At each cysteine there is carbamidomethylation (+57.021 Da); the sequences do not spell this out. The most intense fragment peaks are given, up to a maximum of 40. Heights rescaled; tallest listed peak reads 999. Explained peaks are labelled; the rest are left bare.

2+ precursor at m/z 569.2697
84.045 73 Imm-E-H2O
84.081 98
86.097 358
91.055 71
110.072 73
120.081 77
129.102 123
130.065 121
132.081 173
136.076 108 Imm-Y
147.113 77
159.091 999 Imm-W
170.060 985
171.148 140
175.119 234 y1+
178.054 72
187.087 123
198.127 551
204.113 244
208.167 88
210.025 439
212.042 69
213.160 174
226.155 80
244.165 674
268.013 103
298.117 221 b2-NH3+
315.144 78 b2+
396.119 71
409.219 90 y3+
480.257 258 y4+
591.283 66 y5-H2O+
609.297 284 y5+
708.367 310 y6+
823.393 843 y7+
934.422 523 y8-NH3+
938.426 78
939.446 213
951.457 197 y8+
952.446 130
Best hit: WQDVEAAYR
Est. probability: 0.99
Elemental formula: C51H72N14O16
Calculated monoisotopic mass: 1136.5251 Da
Bond coverage: 7 of 8
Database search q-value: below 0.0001
Residues the ladder does not order: A7-Y8

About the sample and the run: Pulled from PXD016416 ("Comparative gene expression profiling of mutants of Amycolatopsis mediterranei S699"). The analysed material came from Amycolatopsis mediterranei S699. Digested with trypsin. Instrument = Q Exactive.